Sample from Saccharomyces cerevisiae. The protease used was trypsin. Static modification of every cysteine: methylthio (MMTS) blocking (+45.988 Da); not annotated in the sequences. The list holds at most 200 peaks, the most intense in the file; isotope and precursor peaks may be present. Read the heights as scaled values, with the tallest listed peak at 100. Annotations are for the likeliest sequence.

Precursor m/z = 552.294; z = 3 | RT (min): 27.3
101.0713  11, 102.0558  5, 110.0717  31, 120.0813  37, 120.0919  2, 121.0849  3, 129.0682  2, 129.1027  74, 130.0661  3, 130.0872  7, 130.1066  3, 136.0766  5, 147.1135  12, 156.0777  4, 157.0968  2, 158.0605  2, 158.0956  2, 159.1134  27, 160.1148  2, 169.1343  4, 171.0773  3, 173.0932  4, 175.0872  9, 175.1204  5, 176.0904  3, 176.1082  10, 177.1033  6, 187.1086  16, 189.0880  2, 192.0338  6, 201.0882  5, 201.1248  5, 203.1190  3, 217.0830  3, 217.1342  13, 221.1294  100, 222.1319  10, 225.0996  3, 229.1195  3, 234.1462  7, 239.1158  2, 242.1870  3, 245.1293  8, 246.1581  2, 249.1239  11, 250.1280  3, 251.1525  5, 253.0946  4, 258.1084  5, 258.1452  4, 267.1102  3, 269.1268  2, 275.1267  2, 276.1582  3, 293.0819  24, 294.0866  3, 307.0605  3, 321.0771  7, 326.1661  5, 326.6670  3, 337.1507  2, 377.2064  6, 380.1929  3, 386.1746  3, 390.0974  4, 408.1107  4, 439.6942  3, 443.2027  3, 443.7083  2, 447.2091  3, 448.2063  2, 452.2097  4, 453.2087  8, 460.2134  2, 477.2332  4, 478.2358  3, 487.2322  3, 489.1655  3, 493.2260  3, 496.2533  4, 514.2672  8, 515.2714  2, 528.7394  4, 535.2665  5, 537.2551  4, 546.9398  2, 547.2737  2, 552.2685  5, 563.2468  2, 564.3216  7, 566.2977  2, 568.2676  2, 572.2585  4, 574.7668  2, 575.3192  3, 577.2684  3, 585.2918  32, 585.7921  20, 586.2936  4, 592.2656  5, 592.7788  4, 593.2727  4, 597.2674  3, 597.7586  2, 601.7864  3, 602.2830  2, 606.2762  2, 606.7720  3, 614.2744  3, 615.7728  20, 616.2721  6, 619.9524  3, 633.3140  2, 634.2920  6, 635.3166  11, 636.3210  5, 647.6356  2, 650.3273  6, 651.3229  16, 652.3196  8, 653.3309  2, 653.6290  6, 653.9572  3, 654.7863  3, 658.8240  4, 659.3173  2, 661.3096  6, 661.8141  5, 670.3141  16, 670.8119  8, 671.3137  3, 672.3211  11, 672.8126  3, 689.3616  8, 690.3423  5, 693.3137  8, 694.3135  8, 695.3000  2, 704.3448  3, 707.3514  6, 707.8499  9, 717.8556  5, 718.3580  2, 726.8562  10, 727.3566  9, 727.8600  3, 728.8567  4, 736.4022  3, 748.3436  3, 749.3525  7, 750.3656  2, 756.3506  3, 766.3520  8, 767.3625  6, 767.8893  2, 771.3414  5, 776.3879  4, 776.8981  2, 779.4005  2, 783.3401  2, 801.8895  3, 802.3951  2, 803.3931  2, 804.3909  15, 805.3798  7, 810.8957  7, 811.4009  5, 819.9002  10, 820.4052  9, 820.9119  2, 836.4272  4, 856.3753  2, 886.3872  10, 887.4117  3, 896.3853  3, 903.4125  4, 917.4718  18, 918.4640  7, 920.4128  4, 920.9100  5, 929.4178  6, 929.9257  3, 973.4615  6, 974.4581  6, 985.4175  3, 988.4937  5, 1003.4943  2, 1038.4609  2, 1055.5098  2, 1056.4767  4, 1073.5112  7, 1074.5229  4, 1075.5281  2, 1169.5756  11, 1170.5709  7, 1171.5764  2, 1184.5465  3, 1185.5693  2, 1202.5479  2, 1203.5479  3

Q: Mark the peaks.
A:
m/z 175.12: y_1 +R
m/z 635.32: y_5
m/z 749.35: y_6 +N
m/z 973.46: y_8 +SH
m/z 487.23: y_8++
m/z 1169.58: y_10 +PV
m/z 585.29: y_10++
m/z 658.82: y_11++ +F
m/z 707.35: y_12++ +P
m/z 242.19: b_2 +LK
m/z 158.10: y_1-NH3
m/z 102.06: imm. E
m/z 110.07: imm. H
m/z 120.08: imm. F
m/z 121.08: imm. F 13C
m/z 585.79: y_10++ 13C
m/z 586.29: y_10++ 13C2
m/z 636.32: y_5 13C
m/z 707.85: y_12++ 13C
m/z 974.46: y_8 13C
m/z 1170.57: y_10 13C
m/z 1171.58: y_10 13C2

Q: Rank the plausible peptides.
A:
  LKPFPVSHNPSFER [firm]
Another precursor seems to contribute: SVLDNSAIER [z=2] - b_2 187.11, y_5 575.32, y_6 689.36, y_7 804.39, y_8 917.47